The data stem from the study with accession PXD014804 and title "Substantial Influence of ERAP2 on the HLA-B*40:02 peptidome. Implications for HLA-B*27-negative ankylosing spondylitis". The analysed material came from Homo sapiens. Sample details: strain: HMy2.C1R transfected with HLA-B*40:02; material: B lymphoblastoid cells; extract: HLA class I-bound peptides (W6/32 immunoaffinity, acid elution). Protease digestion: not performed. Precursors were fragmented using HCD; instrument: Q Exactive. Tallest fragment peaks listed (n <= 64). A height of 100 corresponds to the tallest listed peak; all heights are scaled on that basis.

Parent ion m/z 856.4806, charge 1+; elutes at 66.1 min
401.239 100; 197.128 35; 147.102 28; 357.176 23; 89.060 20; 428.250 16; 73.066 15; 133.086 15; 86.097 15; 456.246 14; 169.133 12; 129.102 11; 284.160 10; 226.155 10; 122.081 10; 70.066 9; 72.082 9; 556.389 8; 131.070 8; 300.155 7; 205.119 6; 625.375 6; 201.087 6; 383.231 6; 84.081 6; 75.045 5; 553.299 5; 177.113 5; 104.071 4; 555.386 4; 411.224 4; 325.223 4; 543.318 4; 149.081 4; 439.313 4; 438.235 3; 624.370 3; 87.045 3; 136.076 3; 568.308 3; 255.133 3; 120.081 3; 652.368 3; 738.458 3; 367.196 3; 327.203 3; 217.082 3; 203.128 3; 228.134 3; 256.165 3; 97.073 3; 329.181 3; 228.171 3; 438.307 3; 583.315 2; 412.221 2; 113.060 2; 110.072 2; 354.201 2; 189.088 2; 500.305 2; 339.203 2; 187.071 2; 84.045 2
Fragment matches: 70.066 is imm P, 72.082 is imm V, 84.045 is imm E-H2O, 201.087 is b2, 205.119 is y2, 256.165 is internal-VGV, 284.160 is internal-PVS, 300.155 is b3, 329.181 is a4, 357.176 is b4, 383.231 is y4-H2O, 401.239 is y4, 428.250 is a5, 438.235 is b5-H2O, 456.246 is b5, 500.305 is y5, 553.299 is b6, 624.370 is a7, 652.368 is b7
Candidates:
* AEVGVPVSV (0.99)
Modifications: none | Calculated monoisotopic mass: 855.4702 Da | Mass error: +3.7 ppm | Share of listed intensity explained: 44% | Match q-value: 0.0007 | Organism: Homo sapiens | Precursor neutral mass: 855.473 Da | Stretches of unproven order: A1-E2, S8-V9